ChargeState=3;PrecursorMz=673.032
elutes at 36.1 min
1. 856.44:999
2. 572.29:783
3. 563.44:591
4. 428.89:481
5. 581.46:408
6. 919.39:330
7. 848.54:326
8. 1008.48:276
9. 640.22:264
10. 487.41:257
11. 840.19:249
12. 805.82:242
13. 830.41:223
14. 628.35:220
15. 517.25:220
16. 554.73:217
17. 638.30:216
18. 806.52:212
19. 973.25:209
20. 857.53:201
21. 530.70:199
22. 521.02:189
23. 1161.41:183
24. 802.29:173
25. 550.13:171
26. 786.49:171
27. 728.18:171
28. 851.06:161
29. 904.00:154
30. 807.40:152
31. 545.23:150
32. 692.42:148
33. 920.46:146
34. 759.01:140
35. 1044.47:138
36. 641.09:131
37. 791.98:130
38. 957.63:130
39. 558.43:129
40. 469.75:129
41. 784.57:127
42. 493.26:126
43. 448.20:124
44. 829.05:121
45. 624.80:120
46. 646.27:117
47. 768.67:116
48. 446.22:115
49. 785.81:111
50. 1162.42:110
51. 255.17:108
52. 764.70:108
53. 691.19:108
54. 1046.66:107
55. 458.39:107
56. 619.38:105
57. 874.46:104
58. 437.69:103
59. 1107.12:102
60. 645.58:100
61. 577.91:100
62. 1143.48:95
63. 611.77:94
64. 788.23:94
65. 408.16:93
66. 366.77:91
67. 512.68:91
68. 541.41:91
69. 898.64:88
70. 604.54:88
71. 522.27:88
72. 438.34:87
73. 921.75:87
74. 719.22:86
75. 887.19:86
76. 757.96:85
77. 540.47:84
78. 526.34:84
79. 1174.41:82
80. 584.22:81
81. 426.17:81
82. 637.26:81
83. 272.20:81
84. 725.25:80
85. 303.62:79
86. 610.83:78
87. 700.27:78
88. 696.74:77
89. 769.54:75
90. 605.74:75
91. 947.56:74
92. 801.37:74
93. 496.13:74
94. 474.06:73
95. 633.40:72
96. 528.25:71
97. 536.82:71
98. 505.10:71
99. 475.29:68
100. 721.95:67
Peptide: [Carbamidomethyl]-YTQKAPQVSTPTLVEAAR - 80%
Precursor neutral mass: 2016.074 Da
Identified fragments: y8 = 856.44, y11++ = 572.29, y11-H2O++ = 563.44, y8++ = 428.89, b10++ = 581.46, y16++ = 848.54, b8++ = 487.41, b8 = 973.25, y8 isotope = 857.53, b9++ = 530.70, b10 = 1161.41, b14++ = 786.49, b15++ = 851.06, y5 = 545.23, y10 = 1044.47, y15++ = 784.57, y4 = 446.22, b10 isotope = 1162.42, b7++ = 437.69, y11 = 1143.48, b17++ = 921.75, y5-NH3 = 528.25

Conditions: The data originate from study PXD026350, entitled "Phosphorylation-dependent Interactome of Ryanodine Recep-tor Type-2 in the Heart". The sample was taken from Mus musculus. The study maps proteins that bind the cardiac ryanodine receptor RyR2 in mouse ventricles and asks how phosphorylation at serine 2814 changes these interactions. Wild-type ventricular lysates were pulled down with anti-RyR2 antibody, IgG isotype control or beads only. Parallel anti-RyR2 pull-downs were done from wild-type, S2814A (non-phosphorylatable) and S2814D (phosphomimetic) knock-in mice. Conditions of this sample: material: heart ventricle lysate. Proteins were digested with trypsin. Peptides were fragmented with CID and the spectra were recorded on LTQ Orbitrap Discovery. The fragment scans are low resolution (about ±0.5 m/z).